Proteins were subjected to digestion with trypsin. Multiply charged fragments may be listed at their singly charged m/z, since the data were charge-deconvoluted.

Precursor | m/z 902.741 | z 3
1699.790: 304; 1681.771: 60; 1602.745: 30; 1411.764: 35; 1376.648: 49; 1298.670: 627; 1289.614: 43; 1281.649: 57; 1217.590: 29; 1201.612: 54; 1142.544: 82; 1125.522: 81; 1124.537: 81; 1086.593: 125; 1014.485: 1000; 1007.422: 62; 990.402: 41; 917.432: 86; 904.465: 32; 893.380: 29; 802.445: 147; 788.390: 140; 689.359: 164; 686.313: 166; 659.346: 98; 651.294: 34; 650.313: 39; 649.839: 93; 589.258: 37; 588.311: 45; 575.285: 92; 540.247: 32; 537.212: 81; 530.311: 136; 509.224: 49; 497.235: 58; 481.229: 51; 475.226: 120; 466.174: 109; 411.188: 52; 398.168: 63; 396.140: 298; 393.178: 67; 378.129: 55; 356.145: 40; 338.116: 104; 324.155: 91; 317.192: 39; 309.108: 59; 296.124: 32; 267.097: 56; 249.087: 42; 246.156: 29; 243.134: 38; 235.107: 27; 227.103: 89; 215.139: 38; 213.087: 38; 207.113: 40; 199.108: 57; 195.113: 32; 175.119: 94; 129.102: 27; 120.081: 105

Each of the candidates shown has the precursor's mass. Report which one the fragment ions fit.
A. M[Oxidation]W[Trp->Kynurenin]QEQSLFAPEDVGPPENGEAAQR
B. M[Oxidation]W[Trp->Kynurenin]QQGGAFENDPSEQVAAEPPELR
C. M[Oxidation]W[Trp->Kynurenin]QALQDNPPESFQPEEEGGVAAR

Candidate C, M[Oxidation]W[Trp->Kynurenin]QALQDNPPESFQPEEEGGVAAR. Totals of matched b and y ions: 4 for A, 3 for B and 18 for C.

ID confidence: 0.90
Peak annotations: 175.12 [y1], 246.16 [y2], 317.19 [y3], 530.31 [y6], 659.35 [y7], 788.39 [y8], 917.43 [y9], 1014.49 [y10], 1142.54 [y11], 1289.61 [y12], 1376.65 [y13], 1602.75 [y15], 1699.79 [y16], 338.12 [b2], 466.17 [b3], 537.21 [b4], 893.38 [b7], 1007.42 [b8], 1124.54 [y11-H2O], 1125.52 [y11-NH3], 1681.77 [y16-H2O], 990.40 [b8-NH3], 195.11 [int PP], 199.11 [int PE-CO], 207.11 [int SF-CO], 227.10 [int PE], 235.11 [int SF], 324.16 [int PPE], 356.15 [int PEE], 411.19 [int PPES], 589.26 [int PESFQ], 686.31 [int PPESFQ], 120.08 [imm(F)]